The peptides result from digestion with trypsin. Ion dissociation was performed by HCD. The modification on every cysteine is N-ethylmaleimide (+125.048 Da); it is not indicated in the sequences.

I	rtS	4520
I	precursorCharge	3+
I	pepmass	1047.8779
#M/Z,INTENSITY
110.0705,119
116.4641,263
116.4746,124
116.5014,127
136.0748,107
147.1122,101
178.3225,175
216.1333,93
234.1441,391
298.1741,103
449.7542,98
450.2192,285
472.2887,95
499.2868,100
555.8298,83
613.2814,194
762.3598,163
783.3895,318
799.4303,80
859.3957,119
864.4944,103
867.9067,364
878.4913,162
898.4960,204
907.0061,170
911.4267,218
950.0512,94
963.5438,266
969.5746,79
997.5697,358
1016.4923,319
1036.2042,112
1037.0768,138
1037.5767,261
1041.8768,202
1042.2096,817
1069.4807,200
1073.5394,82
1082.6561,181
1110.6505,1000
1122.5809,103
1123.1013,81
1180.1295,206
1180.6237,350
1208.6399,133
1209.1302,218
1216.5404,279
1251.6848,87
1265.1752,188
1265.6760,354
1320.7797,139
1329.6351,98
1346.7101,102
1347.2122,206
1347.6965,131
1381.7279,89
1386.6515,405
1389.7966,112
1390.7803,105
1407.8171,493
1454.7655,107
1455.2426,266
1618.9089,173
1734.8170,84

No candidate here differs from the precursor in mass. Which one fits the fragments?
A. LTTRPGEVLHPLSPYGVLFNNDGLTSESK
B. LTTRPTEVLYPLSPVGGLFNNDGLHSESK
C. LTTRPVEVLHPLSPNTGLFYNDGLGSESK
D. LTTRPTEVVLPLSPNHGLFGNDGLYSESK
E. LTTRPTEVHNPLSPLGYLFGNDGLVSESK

Choice D, LTTRPTEVVLPLSPNHGLFGNDGLYSESK.

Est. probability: 99%
Fragment assignments: imm(H) = 110.0705, imm(Y) = 136.0748, y1 = 147.1122, y2-H2O = 216.1333, y2 = 234.1441, b3-H2O = 298.1741, b8²⁺ = 449.7542, y4 = 450.2192, b4 = 472.2887, b9²⁺ = 499.2868, b10²⁺ = 555.8298, y5 = 613.2814, y14²⁺ = 762.3598, y7 = 783.3895, b7 = 799.4303, y16-NH3²⁺ = 859.3957, y16²⁺ = 867.9067, b16²⁺ = 878.4913, b8 = 898.4960, b17²⁺ = 907.0061, y17²⁺ = 911.4267, b18²⁺ = 963.5438, a9 = 969.5746, b9 = 997.5697, y19²⁺ = 1016.4923, b19²⁺ = 1037.0768, b19²⁺ 13C = 1037.5767, p-H2O³⁺ = 1041.8768, p-NH3³⁺ = 1042.2096, y10 = 1069.4807, a10 = 1082.6561, b10 = 1110.6505, y21²⁺ = 1122.5809, b22²⁺ = 1180.1295, b22²⁺ 13C = 1180.6237, b23²⁺ = 1208.6399, y11 = 1216.5404, b24²⁺ = 1265.1752, b24²⁺ 13C = 1265.6760, b12 = 1320.7797, y12 = 1329.6351, b25²⁺ = 1346.7101, b25²⁺ 13C = 1347.2122, b26-NH3²⁺ = 1381.7279, y13 = 1386.6515, b13-H2O = 1389.7966, b13-NH3 = 1390.7803, b13 = 1407.8171, b27²⁺ = 1454.7655, y27-H2O²⁺ = 1455.2426, b15 = 1618.9089, y16 = 1734.8170